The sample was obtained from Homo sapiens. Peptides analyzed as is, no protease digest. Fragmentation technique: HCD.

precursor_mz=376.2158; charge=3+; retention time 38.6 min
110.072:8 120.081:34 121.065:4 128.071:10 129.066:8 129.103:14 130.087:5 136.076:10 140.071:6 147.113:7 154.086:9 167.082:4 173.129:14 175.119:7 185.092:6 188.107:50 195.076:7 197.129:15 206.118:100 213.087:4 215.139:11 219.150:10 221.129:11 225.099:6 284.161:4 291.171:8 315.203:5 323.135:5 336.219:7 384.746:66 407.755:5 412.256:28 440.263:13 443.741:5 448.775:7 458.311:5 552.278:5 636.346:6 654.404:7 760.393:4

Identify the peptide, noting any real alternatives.
ETQPGRLLGR, 99%

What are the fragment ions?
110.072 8 ?
120.081 34 ?
121.065 4 ?
128.071 10 ?
129.066 8 ?
129.103 14 ?
130.087 5 ?
136.076 10 ?
140.071 6 ?
147.113 7 ?
154.086 9 ?
167.082 4 ?
173.129 14 ?
175.119 7 y1
185.092 6 ?
188.107 50 ?
195.076 7 ?
197.129 15 ?
206.118 100 ?
213.087 4 b2-H2O
215.139 11 ?
219.150 10 ?
221.129 11 ?
225.099 6 ?
284.161 4 ?
291.171 8 ?
315.203 5 ?
323.135 5 ?
336.219 7 y6²⁺
384.746 66 y7²⁺
407.755 5 ?
412.256 28 ?
440.263 13 y8-NH3²⁺
443.741 5 ?
448.775 7 y8²⁺
458.311 5 y4
552.278 5 ?
636.346 6 ?
654.404 7 y6-NH3
760.393 4 ?

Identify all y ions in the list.
y1, y4, y6, y7 and y8.

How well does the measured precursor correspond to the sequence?
Compared with the calculated m/z (376.2158), the error amounts to +0.1 ppm.

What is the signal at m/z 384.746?
m/z 384.746 = y7²⁺; the last 7 residues (PGRLLGR), charge 2+.

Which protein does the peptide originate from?
Sideroflexin-4 (SFXN4, Q6P4A7), residues 8 to 17.